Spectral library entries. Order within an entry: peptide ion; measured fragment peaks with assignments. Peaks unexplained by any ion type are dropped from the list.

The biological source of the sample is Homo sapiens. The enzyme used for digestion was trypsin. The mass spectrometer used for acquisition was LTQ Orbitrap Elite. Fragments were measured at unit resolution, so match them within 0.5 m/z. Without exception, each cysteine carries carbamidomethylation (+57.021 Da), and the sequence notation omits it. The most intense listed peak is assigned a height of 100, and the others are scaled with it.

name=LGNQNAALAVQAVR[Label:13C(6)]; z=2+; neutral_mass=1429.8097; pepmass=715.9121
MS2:
• 280.13|7 <y2>
• 351.18|16 <y3>
• 396.14|3 <b4-NH3>
• 413.23|8 <b4>
• 461.24|5 <y4-H2O>
• 479.26|59 <y4>
• 480.23|9 <y4 isotope>
• 510.17|16 <b5-NH3>
• 527.23|9 <b5>
• 578.35|56 <y5>
• 579.36|10 <y5 isotope>
• 581.23|24 <b6-NH3>
• 598.28|17 <b6>
• 649.41|100 <y6>
• 650.43|25 <y6 isotope>
• 652.27|25 <b7-NH3>
• 707.11|21 <precursor-H2O²⁺>
• 762.49|65 <y7>
• 763.55|19 <y7 isotope>
• 765.34|23 <b8-NH3>
• 766.39|11 <b8-NH3 isotope>
• 782.48|14 <b8>
• 833.58|98 <y8>
• 834.61|26 <y8 isotope>
• 853.41|14 <b9>
• 904.57|49 <y9>
• 905.56|14 <y9 isotope>
• 935.50|17 <b10-NH3>
• 936.64|7 <b10-NH3 isotope>
• 952.53|16 <b10>
• 953.52|8 <b10 isotope>
• 1018.62|38 <y10>
• 1019.63|13 <y10 isotope>
• 1063.45|5 <b11-NH3>
• 1080.57|11 <b11>
• 1146.71|6 <y11>
• 1151.65|5 <b12>
• 1233.61|5 <b13-NH3>
• 1250.59|12 <b13>
• 1251.71|6 <b13 isotope>
END
Assignment confidence: 0.99

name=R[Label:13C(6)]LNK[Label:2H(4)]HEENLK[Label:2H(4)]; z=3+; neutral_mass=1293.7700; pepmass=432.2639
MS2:
• 150.97|6 <y1>
• 248.10|2 <a2>
• 321.06|36 <b5-H2O²⁺>
• 387.26|100 <y6²⁺>
• 394.76|9 <b6²⁺>
• 507.48|13 <y4 or b8-H2O²⁺>
• 516.50|15 <b8²⁺>
• 522.31|43 <b4>
• 523.39|10 <b4 isotope>
• 564.28|21 <b9-NH3²⁺ or b9-H2O²⁺>
• 573.02|38 <b9²⁺>
• 636.31|16 <y5>
• 637.32|8 <y5 isotope>
• 773.36|5 <y6>
• 774.36|2 <y6 isotope>
END
Assignment confidence: 0.98

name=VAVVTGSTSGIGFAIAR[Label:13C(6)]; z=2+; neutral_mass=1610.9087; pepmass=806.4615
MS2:
• 270.26|7 <b3>
• 365.16|15 <y3>
• 369.33|11 <b4>
• 436.25|25 <y4>
• 452.25|9 <b5-H2O>
• 470.28|6 <b5>
• 527.30|6 <b6>
• 583.40|29 <y5>
• 614.47|6 <b7>
• 622.32|10 <y13²⁺ or y6-H2O>
• 640.40|100 <y6>
• 641.59|11 <y6 isotope>
• 662.91|15 <y14-H2O²⁺>
• 671.90|19 <y14²⁺>
• 697.49|11 <b8-H2O>
• 753.46|18 <y7>
• 797.54|16 <precursor-H2O²⁺>
• 810.54|17 <y8>
• 859.43|12 <b10>
• 897.59|46 <y9>
• 954.58|20 <b11-H2O>
• 972.52|63 <b11>
• 973.66|8 <b11 isotope>
• 998.58|27 <y10>
• 1029.64|16 <b12>
• 1124.73|7 <y12-H2O>
• 1142.63|52 <y12>
• 1143.68|5 <y12 isotope>
• 1176.65|17 <b13>
• 1225.67|12 <y13-H2O>
• 1243.73|50 <y13>
• 1247.68|18 <b14>
• 1342.72|15 <y14>
• 1360.75|24 <b15>
• 1431.91|7 <b16>
END
Assignment confidence: 0.99

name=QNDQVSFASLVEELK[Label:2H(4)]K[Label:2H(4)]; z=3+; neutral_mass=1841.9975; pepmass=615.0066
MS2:
• 226.00|4 <b2-NH3>
• 341.04|6 <b3-NH3>
• 358.08|5 <b3>
• 396.26|3 <y3>
• 433.99|6 <y7²⁺>
• 469.14|13 <b4-NH3>
• 477.30|8 <y8²⁺>
• 586.20|13 <y10²⁺ or b11-H2O²⁺>
• 630.07|100 <y11²⁺>
• 654.38|15 <y5>
• 679.74|46 <y12²⁺>
• 743.69|18 <y13²⁺>
• 753.52|17 <y6>
• 801.31|40 <y14²⁺ or b7-H2O>
• 858.22|7 <y15²⁺>
• 866.66|3 <y7>
• 872.43|4 <b8-H2O>
• 953.67|6 <y8>
• 959.52|4 <b9-H2O>
• 960.50|3 <b9-H2O isotope>
• 1024.71|4 <y9>
• 1025.91|2 <y9 isotope>
• 1072.51|3 <b10-H2O>
• 1073.51|4 <b10-NH3>
END
Assignment confidence: 0.99

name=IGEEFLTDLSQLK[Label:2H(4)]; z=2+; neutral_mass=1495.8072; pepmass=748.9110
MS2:
• 264.42|4 <y2>
• 300.09|7 <b3>
• 374.37|3 <y3-H2O>
• 375.38|3 <y3-NH3>
• 392.26|7 <y3>
• 429.23|16 <b4>
• 479.36|38 <y4>
• 480.29|5 <y4 isotope>
• 548.28|6 <a5>
• 558.28|4 <b5-H2O>
• 576.27|18 <b5>
• 577.43|6 <b5 isotope>
• 592.42|20 <y5>
• 593.36|8 <y5 isotope>
• 661.44|9 <a6>
• 671.43|7 <b6-H2O>
• 689.41|29 <b6>
• 707.49|46 <y6>
• 708.52|13 <y6 isotope>
• 740.02|20 <precursor-H2O²⁺>
• 772.50|11 <b7-H2O>
• 808.51|100 <y7>
• 809.57|33 <y7 isotope>
• 887.43|6 <b8-H2O>
• 903.67|4 <y8-H2O>
• 905.54|17 <b8>
• 906.50|6 <b8 isotope>
• 921.64|68 <y8>
• 922.65|32 <y8 isotope>
• 1000.66|4 <b9-H2O>
• 1018.60|16 <b9>
• 1019.60|4 <b9 isotope>
• 1050.60|3 <y9-H2O>
• 1068.73|52 <y9>
• 1069.72|23 <y9 isotope>
• 1197.79|15 <y10>
• 1198.67|11 <y10 isotope>
• 1215.76|4 <b11-H2O>
• 1233.70|5 <b11>
• 1234.85|5 <b11 isotope>
• 1326.84|3 <y11>
• 1346.79|9 <b12>
• 1347.94|8 <b12 isotope>
• 1383.91|6 <y12>
• 1385.04|4 <y12 isotope>
END
Assignment confidence: 0.99

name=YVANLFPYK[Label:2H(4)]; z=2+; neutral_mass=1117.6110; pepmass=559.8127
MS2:
• 235.07|39 <a2>
• 245.23|3 <b2-H2O>
• 263.05|28 <b2>
• 314.15|5 <y2>
• 334.19|7 <b3>
• 411.19|28 <y3>
• 412.19|8 <y3 isotope>
• 540.24|15 <y4-H2O>
• 541.29|19 <y4-NH3>
• 544.28|19 <b5-NH3>
• 550.97|74 <precursor-H2O²⁺>
• 671.44|14 <y5>
• 691.34|14 <b6-NH3>
• 692.35|6 <b6-NH3 isotope>
• 708.29|15 <b6>
• 785.47|13 <y6>
• 786.45|6 <y6 isotope>
• 856.47|100 <y7>
• 857.48|44 <y7 isotope>
• 955.59|2 <y8>
• 968.59|2 <b8>
END
Assignment confidence: 0.98